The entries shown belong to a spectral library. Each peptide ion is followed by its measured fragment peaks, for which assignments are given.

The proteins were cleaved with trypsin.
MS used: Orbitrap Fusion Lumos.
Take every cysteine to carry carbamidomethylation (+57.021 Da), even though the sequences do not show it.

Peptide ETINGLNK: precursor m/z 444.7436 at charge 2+
102.055, 0.10 <a1>
129.102, 0.37 <y1-H2O>
130.086, 0.08 <y1-NH3>
136.076, 0.03
140.070, 0.36
143.118, 0.05 <int(GL-CO)>
147.113, 0.17 <y1>
158.081, 0.10
167.081, 0.06
169.133, 0.02
171.112, 0.03 <int(GL)>
172.071, 0.13 <int(NG)>
175.118, 0.03
183.112, 0.04
185.092, 0.32
187.144, 0.16 <int(TI-CO)>
195.076, 0.10
197.129, 0.02 <int(TI-H2O)>
199.180, 0.07
203.102, 0.19 <a2>
209.092, 0.08
213.087, 0.23 <b2-H2O>
215.139, 0.03 <int(TI)>
218.149, 0.06
226.118, 0.22
227.175, 0.05
228.133, 0.11 <int(IN)>
231.097, 0.08 <b2>
235.123, 0.03
240.133, 0.05
243.144, 0.07 <y2-H2O>
244.128, 0.19 <y2-NH3>
261.155, 0.69 <y2>
268.127, 0.05
280.165, 0.13
285.155, 0.31 <int(ING)>
298.176, 0.04
308.160, 0.11
321.184, 0.02 <y6-NH3++>
326.170, 0.03 <b3-H2O>
353.219, 0.09
370.242, 0.02
374.240, 0.08 <y3>
382.173, 0.02
395.192, 0.08
399.198, 0.05 <int(NGLN)>
400.183, 0.03
414.235, 0.03 <y4-NH3>
431.260, 0.56 <y4>
493.242, 0.03
497.234, 0.16 <b5-H2O>
510.266, 0.06
511.249, 0.05
520.238, 0.02
527.291, 0.02
528.277, 0.48 <y5-NH3>
545.303, 1.00 <y5>
556.272, 0.11
591.271, 0.03
641.355, 0.09 <y6-NH3>
658.386, 0.39 <y6>
662.309, 0.15
759.436, 0.06 <y7>
775.396, 0.03
Estimated confidence: 99%

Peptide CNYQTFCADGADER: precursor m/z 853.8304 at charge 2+
102.056, 0.03 <E immonium>
106.124, 0.03
109.874, 0.04
116.017, 0.04
130.763, 0.04
133.043, 0.30 <a1>
136.076, 0.18 <Y immonium>
139.051, 0.04
175.119, 0.24 <y1>
181.096, 0.07
184.070, 0.09
230.059, 0.29
245.557, 0.06
258.054, 0.20 <b2-NH3>
275.080, 0.80 <b2>
292.129, 0.08 <int(YQ)>
304.161, 1.00 <y2>
376.094, 0.07
393.123, 0.14
410.151, 0.09 <a3>
421.112, 0.11 <b3-NH3>
438.143, 0.62 <b3>
455.170, 0.06
547.247, 0.87 <y5>
662.276, 0.17 <y6>
733.301, 0.23 <y7>
755.257, 0.08
893.338, 0.56 <y8>
1040.409, 0.52 <y9>
1097.428, 0.06
1141.453, 0.91 <y10>
1251.489, 0.08 <y11-H2O>
1252.503, 0.09
1269.506, 0.33 <y11>
1432.585, 0.12 <y12>
Estimated confidence: 99%